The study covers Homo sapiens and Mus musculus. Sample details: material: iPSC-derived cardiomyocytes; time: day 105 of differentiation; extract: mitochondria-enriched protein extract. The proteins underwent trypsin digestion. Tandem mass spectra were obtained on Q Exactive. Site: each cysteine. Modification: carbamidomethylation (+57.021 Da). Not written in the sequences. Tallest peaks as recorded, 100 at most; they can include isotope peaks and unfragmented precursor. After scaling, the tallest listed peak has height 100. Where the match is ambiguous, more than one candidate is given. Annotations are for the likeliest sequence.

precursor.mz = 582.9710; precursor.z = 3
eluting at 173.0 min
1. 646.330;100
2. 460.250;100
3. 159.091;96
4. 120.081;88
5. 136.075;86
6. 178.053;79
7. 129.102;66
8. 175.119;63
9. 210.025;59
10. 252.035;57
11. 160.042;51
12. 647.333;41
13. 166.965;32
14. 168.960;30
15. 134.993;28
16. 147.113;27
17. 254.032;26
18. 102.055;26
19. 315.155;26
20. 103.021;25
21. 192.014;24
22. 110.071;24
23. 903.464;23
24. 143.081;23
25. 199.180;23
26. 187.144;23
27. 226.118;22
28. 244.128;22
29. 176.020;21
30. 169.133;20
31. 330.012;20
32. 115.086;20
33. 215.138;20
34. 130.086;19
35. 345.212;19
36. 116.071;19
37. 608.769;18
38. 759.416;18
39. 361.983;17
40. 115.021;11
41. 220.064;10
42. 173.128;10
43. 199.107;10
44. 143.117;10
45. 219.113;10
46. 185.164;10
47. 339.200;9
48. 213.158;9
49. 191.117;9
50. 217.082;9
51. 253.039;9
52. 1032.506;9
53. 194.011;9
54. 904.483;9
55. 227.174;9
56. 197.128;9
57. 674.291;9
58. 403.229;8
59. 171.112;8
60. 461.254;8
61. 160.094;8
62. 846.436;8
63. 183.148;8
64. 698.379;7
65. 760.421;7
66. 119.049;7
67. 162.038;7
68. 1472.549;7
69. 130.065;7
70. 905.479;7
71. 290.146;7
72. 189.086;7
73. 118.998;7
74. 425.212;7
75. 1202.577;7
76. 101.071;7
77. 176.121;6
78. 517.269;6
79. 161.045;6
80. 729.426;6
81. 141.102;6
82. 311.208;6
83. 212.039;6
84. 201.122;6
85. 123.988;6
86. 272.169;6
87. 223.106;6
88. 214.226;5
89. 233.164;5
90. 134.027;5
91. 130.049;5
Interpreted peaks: 175.119 y1, 290.146 y2, 403.229 y3, 460.250 y4, 646.330 y5, 759.416 y6, 846.436 y7, 903.464 y8, 1032.506 y9, 143.081 b2, 244.128 b3, 315.155 y5-NH3++, 1202.577 y11-H2O, 226.118 b3-H2O, 339.200 b4-H2O, 115.086 a2, 102.055 imm(E), 159.091 imm(W), 160.094 imm(W) iso1, 176.121 y1 iso1, 461.254 y4 iso1, 647.333 y5 iso1, 760.421 y6 iso1
Best match: AATIVATSEGSLWGLDR (prob. 0.99)
Modified residues: none
Chemical formula: C76H123N21O26
Calculated mass: 1745.8948 Da
Cleavages seen: 11 of 16
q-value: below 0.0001
Taxon: Homo sapiens